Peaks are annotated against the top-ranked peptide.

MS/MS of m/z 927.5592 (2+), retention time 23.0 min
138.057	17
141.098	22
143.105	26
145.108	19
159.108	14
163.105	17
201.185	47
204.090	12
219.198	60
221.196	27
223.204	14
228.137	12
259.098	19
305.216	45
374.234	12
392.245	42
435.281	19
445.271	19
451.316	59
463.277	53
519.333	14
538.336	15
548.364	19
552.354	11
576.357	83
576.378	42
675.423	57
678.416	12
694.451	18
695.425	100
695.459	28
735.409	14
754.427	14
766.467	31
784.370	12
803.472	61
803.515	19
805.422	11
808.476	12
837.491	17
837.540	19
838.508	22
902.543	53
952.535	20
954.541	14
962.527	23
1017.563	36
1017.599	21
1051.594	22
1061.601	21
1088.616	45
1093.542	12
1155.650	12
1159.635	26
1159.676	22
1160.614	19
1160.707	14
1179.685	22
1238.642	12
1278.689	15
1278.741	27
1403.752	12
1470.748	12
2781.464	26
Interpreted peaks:
451.32,y1 +K[+304.2054]
695.43,y3 +PF
766.47,y4 +A
952.54,y6 +DA
1051.59,y7 +V
1179.69,y8 +Q
1278.74,y9 +V
392.25,b1 +[+304.2054]-S
463.28,b2 +A
576.36,b3 +I
675.42,b4 +V
803.47,b5 +Q
902.54,b6 +V
1017.60,b7 +D
1088.62,b8 +A
1159.68,b9 +A
1403.75,b11 +PF
678.42,y3-NH3
445.27,b2-H2O
435.28,a2
548.36,a3
Peptide call: [+304.2054]-SAIVQVDAAPFK[+304.2054] [0.99]
Mods: an iTRAQ 8-plex tag on the N-terminus and an iTRAQ 8-plex tag on K12 | Elemental formula: C71[13C]14H140N20[15N]2O23 | Explained intensity: 48% | Backbone bonds with an ion: 10 of 11 | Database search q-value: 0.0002 | Precursor neutral mass: 1853.104 Da | Order not fixed by the main ion series: P10-F11

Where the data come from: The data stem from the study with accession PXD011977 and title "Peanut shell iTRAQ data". The sample was prepared from Arachis hypogaea. The sample: run type: fraction series; material: shell; extract: high-pH reversed-phase peptide fraction; itraq channels: mixed treatment conditions. Protein cleavage by trypsin. Measured on TripleTOF 5600.